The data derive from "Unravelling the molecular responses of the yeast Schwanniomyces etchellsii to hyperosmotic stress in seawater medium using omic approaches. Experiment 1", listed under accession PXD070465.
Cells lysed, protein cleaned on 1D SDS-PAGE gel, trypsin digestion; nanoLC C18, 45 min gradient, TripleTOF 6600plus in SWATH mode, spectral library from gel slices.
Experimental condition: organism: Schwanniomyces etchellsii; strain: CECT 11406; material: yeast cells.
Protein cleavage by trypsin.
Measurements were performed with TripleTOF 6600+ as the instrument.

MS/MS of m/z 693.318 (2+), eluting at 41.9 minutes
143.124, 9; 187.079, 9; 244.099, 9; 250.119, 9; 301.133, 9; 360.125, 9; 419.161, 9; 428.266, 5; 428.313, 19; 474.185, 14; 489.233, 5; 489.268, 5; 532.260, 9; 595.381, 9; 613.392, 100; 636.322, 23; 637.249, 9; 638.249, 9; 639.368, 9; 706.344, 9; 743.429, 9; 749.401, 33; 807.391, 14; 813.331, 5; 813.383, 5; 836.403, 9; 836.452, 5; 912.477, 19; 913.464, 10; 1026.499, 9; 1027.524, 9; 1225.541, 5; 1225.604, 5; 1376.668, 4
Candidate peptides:
  (+42.01)-MWNYLFGGNNK (0.99)
Mods: acetylation on the N-terminus; Chemical formula: C64H88N16O17S; Measured neutral mass: 1384.621 Da
Annotation:
m/z 489.233: y5
m/z 636.322: y6
m/z 749.401: y7
m/z 912.477: y8
m/z 1026.499: y9
m/z 474.185: b3
m/z 637.249: b4